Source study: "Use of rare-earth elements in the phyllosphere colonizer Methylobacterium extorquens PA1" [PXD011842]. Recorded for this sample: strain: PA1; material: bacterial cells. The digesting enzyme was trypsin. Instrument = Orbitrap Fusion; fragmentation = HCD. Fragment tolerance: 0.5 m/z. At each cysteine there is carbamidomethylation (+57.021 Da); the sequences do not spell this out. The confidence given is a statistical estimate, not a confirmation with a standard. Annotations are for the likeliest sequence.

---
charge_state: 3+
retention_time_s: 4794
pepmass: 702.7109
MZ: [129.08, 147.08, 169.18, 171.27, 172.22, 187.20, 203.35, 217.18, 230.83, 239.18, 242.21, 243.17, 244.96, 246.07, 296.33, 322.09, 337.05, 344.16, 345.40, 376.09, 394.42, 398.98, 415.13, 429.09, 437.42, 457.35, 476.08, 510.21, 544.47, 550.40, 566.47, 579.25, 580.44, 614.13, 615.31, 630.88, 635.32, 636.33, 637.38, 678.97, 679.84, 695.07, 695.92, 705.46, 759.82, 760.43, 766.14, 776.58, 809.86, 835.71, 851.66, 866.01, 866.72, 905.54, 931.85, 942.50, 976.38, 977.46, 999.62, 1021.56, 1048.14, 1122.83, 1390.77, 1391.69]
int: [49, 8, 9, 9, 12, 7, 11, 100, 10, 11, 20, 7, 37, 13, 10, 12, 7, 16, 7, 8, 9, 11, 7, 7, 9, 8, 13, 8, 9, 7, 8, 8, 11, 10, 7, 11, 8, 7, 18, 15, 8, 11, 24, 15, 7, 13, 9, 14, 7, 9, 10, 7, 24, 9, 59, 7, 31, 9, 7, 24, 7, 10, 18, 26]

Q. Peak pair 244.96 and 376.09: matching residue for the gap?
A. The match is methionine (M): gap 131.13, residue mass 131.04.

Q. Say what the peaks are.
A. y1 +K (147.08), y6 (705.46), y7 +A (776.58), y8 +E (905.54), y9 +A (976.38), y13 (1390.77), y13^2 (695.92), y14^2 +K (759.82), y16^2 +VL (866.01), y17^2 +M (931.85), b2 +ML (244.96), b3 +M (376.09), y1-H2O (129.08), a2 (217.18), y9+i (977.46)

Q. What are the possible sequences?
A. {"MLMVLKPGMEAEAQAIFVK": "99%"}

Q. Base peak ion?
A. m/z 217.18 is assigned as a2, that is, the first 2 residues (ML), charge 1+, minus CO.